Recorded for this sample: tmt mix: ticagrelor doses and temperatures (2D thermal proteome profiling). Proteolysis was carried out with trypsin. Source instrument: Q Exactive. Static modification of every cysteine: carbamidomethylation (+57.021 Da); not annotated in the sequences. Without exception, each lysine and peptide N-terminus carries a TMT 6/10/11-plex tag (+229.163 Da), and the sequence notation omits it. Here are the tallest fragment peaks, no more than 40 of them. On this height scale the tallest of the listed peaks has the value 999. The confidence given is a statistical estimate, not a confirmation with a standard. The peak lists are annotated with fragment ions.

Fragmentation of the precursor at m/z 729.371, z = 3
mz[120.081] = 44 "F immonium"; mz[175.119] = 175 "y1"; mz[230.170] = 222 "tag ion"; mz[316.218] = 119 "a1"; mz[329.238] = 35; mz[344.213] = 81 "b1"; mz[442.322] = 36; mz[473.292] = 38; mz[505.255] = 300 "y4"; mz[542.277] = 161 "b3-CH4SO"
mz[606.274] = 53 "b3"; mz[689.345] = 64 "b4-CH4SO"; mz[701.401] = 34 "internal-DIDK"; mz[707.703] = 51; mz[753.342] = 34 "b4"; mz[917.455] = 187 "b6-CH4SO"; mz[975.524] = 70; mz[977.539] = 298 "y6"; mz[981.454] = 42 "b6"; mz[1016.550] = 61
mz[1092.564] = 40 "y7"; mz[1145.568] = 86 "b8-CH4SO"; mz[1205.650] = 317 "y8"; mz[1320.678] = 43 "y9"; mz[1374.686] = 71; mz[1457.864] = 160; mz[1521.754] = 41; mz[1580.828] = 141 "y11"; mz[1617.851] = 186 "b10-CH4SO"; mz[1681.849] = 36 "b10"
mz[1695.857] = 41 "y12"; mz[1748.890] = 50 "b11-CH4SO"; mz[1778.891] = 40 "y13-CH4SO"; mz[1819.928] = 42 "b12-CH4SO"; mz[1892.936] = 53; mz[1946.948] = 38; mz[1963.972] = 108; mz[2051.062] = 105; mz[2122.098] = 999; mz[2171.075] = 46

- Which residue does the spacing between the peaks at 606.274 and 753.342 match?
  The residue matching the gap of 147.068 is phenylalanine (F), residue mass 147.068.

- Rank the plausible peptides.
  - NM(+15.99)DFLDIDKDMAQR, 99%